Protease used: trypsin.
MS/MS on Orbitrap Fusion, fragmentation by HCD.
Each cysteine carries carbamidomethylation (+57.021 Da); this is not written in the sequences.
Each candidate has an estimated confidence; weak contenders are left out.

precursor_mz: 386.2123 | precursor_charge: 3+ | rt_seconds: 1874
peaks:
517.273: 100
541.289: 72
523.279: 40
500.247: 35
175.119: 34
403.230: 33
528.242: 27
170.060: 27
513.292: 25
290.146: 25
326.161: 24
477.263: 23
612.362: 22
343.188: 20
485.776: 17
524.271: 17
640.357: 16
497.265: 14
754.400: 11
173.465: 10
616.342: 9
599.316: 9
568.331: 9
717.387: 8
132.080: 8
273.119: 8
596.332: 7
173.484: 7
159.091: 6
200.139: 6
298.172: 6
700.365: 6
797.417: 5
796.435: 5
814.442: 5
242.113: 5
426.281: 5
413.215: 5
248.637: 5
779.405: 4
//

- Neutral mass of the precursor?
  It comes to 1155.615 Da, via (m/z − 1.00728) × 3.

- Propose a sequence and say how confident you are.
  {"WRPTVNLDR": 0.99}

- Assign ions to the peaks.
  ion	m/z
y4	517.27
b4	541.29
b4-H2O	523.28
y4-NH3	500.25
y1	175.12
y3	403.23
a4	513.29
y2	290.15
b2-NH3	326.16
y8-NH3++	477.26
a5	612.36
b2	343.19
y8++	485.78
b5	640.36
b6	754.40
y5	616.34
y5-NH3	599.32
y6	717.39
y2-NH3	273.12
W immonium	159.09
y6-NH3	700.37
y7-NH3	797.42
y7-H2O	796.44
y7	814.44

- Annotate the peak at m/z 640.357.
  The peak at m/z 640.357 is assigned to b5, which represents the first 5 residues (WRPTV), charge 1+.

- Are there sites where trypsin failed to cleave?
  Zero missed sites.